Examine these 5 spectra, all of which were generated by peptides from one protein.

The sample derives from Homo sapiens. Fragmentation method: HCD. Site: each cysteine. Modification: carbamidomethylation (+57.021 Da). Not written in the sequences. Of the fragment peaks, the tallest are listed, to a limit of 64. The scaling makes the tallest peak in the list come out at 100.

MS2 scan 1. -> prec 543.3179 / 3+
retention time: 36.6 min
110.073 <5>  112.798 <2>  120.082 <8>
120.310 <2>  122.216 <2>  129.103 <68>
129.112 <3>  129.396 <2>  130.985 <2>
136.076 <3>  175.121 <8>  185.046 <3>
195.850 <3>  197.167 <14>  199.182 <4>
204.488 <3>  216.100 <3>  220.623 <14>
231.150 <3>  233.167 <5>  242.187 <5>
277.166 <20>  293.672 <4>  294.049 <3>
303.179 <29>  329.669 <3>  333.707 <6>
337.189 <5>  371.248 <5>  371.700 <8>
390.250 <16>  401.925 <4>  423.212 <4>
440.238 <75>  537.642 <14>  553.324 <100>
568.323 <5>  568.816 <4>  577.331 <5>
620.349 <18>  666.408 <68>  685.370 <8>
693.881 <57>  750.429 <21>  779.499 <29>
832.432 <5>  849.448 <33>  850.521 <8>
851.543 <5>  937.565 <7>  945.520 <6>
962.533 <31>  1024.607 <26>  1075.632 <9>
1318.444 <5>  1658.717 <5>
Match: KIFSQSSALILHQR (prob. 0.99)
Matched peaks:
553.324 y4
440.238 y3
666.408 y5
693.881 y12²⁺
849.448 b8
962.533 b9
303.179 y2
779.499 y6
1024.607 y9
750.429 y13²⁺
277.166 y4²⁺
620.349 y11²⁺
390.250 y6²⁺
220.623 y3²⁺
537.642 parent-NH3³⁺
1075.632 b10
175.121 y1
685.370 y12-NH3²⁺
850.521 y7
120.082 immonium F
937.565 y8
333.707 y5²⁺
945.520 b9-NH3
832.432 b8-NH3
371.248 b3-H2O
337.189 b6-H2O²⁺
568.323 y10-NH3²⁺
110.073 immonium H
242.187 b2
423.212 y3-NH3
293.672 b5-H2O²⁺
216.100 int. SQ

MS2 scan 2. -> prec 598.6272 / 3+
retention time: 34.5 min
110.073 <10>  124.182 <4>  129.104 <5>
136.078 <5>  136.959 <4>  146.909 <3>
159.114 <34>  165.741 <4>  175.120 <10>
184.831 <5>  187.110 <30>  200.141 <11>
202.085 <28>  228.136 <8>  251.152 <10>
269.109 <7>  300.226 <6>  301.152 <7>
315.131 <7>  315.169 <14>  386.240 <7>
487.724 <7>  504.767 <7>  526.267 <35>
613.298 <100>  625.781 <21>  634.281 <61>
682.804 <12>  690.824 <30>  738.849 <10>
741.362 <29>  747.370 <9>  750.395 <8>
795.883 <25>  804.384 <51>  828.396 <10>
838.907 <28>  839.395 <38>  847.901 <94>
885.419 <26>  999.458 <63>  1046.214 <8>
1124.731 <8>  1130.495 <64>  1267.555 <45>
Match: VSNILHMNGSQSSTYR (prob. 0.99)
Matched peaks:
613.298 y5
847.901 y15²⁺
1130.495 y10
999.458 y9
634.281 y11²⁺
804.384 y14²⁺
1267.555 y11
839.395 y15-NH3²⁺
526.267 y4
159.114 a2
187.110 b2
690.824 y12²⁺
741.362 y6
202.085 int. SN
838.907 y15-H2O²⁺
885.419 y8
795.883 y14-NH3²⁺
625.781 y11-NH3²⁺
315.169 int. SNI
200.141 int. NI-CO
251.152 int. LH
110.073 immonium H
175.120 y1
738.849 y13-NH3²⁺
828.396 y7
747.370 y13²⁺
228.136 int. NI
301.152 b3
269.109 int. HM
136.078 immonium Y

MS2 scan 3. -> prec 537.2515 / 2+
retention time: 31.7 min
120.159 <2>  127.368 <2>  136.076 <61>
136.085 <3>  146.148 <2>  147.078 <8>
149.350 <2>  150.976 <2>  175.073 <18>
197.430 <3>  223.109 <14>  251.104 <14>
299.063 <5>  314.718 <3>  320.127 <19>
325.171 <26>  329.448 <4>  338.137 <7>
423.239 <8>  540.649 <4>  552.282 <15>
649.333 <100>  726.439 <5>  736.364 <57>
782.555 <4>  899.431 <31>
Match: SSYSPETFR (prob. 0.99)
Matched peaks:
649.333 y5
136.076 immonium Y
736.364 y6
899.431 y7
325.171 y5²⁺
320.127 b3-H2O
175.073 b2
552.282 y4
251.104 int. SY
223.109 int. SY-CO
147.078 a2
423.239 y3
338.137 b3

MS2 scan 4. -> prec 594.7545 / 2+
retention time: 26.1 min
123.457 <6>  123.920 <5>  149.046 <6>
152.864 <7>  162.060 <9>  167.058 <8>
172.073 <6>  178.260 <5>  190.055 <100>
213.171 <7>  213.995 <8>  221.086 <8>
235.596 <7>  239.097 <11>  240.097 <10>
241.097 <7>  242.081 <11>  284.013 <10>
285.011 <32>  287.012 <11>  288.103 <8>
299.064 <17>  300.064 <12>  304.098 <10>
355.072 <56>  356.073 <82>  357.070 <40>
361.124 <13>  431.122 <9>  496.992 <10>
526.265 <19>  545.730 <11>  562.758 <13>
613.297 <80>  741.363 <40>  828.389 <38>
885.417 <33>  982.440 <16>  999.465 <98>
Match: (ac)-M(ox)NGSQSSTYR (prob. 0.99)
Matched peaks:
190.055 b1
999.465 y9
613.297 y5
741.363 y6
828.389 y7
885.417 y8
526.265 y4
982.440 y9-NH3
361.124 b3
562.758 parent-CH4SO²⁺
240.097 b2-CH4SO
304.098 b2
162.060 a1
431.122 b4-NH3
172.073 int. NG

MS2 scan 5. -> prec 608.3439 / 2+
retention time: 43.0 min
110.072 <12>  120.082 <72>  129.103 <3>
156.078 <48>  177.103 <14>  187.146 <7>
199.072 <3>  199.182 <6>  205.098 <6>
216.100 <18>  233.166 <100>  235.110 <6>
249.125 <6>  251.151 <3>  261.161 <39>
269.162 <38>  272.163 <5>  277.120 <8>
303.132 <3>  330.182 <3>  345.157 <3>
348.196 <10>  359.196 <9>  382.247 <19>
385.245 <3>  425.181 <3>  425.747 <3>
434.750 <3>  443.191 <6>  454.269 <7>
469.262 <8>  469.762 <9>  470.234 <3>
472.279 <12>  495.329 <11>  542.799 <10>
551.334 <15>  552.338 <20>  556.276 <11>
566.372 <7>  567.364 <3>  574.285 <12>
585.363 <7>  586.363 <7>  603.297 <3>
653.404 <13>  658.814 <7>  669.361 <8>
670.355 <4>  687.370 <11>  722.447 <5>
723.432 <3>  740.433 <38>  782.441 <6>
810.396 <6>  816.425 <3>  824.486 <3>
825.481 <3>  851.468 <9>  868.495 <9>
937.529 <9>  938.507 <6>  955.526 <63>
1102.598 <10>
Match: IFSQSSALILH (prob. 0.99)
Matched peaks:
233.166 a2
120.082 immonium F
955.526 y9
156.078 y1
261.161 b2
740.433 y7
269.162 y2
382.247 y3
216.100 int. SQ
653.404 y6
110.072 immonium H
495.329 y4
1102.598 y10
542.799 y10-H2O²⁺
348.196 b3
359.196 int. SSAL
469.762 y9-H2O²⁺ 13C
851.468 y8-NH3
868.495 y8
469.262 y9-H2O²⁺
566.372 y5
235.110 int. FS
938.507 y9-NH3
272.163 int. SAL
816.425 b8-H2O
251.151 y2-H2O
303.132 int. SQS
385.245 int. SALI
434.750 y8²⁺
425.747 y8-H2O²⁺
330.182 b3-H2O

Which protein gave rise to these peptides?
Zinc finger protein 396 (ZNF396, Q96N95).

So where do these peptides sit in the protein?
SSYSPETFR (44-52), VSNILHMNGSQSSTYR (214-229), MNGSQSSTYR (220-229), KIFSQSSALILHQR (258-271), IFSQSSALILH (259-269).

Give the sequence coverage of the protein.
Out of 335 residues, 39; that is 12%.